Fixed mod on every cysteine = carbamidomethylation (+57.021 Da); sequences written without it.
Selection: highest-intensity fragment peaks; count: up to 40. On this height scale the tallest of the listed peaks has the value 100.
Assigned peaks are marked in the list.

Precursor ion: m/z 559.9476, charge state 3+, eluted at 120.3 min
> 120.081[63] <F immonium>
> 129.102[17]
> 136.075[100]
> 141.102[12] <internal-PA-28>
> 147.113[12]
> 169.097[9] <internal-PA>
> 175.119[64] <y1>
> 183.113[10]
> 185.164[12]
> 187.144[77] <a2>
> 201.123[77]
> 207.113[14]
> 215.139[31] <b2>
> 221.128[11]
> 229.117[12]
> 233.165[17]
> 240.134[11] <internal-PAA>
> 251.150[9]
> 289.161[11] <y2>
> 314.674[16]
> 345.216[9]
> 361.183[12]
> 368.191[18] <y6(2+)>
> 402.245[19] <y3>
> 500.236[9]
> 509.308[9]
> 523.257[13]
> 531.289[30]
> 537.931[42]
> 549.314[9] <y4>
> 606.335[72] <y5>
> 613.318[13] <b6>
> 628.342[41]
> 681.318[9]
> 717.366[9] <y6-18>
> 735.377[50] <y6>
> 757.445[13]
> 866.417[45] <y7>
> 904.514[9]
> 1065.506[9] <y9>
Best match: TLETPAAQMEGFLNR, probability 99%
Modifications: none | Elemental formula: C72H116N20O24S | Calculated monoisotopic mass: 1676.8192 Da | Mass error: +1.1 ppm | Intensity explained: 51% | Cleavages seen: 9 of 14 | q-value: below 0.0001

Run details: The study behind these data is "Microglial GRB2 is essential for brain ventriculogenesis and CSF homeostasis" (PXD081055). Organism(s): Mus musculus. Sample conditions: material: whole brain; genotype: wild type (Grb2 fl/fl control). Peptides were generated by digestion with trypsin. Acquired on Q Exactive Plus with HCD.